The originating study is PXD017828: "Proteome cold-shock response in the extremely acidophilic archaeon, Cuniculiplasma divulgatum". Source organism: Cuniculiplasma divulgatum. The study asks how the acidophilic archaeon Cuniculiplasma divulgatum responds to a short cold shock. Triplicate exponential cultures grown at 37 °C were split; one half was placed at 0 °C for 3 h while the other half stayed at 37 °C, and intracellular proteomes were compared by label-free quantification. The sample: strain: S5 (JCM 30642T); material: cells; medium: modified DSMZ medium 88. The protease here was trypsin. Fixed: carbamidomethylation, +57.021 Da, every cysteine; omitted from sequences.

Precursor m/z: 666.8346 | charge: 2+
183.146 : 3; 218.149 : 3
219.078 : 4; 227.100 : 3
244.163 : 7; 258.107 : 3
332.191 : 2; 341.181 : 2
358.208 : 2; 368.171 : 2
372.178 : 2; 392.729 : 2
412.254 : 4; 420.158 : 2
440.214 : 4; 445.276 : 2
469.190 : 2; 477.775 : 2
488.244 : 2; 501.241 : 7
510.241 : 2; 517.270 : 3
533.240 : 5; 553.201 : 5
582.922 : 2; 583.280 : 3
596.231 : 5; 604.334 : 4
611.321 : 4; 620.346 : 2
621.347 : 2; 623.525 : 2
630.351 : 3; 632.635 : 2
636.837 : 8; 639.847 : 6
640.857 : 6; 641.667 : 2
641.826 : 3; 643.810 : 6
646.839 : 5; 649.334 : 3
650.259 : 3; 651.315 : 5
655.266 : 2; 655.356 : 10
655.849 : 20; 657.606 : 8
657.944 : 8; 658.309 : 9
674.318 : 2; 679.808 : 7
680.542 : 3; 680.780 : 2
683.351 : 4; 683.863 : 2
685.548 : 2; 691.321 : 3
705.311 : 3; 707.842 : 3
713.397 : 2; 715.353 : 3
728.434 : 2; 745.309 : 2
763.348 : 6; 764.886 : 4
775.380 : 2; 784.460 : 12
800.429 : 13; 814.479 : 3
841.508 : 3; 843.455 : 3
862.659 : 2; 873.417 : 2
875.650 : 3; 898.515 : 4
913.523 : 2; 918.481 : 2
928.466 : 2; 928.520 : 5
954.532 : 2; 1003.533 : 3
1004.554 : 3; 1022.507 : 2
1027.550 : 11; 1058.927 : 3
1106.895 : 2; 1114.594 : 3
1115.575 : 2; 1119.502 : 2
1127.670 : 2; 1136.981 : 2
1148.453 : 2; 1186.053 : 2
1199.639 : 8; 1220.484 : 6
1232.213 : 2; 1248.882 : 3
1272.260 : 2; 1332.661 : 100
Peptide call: M(+15.99)ASNLSIPNDVR 90%
Chemical formula: C54H93N17O20S | Theoretical neutral mass: 1331.6503 Da | Precursor error: +3.2 ppm | Share of listed intensity explained: 33% | Source protein: Transcription initiation factor IIB (tfb, A0A1N5UAZ4) | Position in protein: 132-143 | Protein's organism: Cuniculiplasma divulgatum | Neutral mass: 1331.655 Da | Order taken from the database: M1-A2, I7-R12
Marked peaks:
- 219.078: b2
- 420.158: b4
- 533.240: b5
- 583.280: y5-NH3
- 658.309: precursor-NH3^2+
- 713.397: y6
- 715.353: b7-H2O
- 800.429: y7
- 913.523: y8
- 1027.550: y9
- 1114.594: y10
- 1332.661: precursor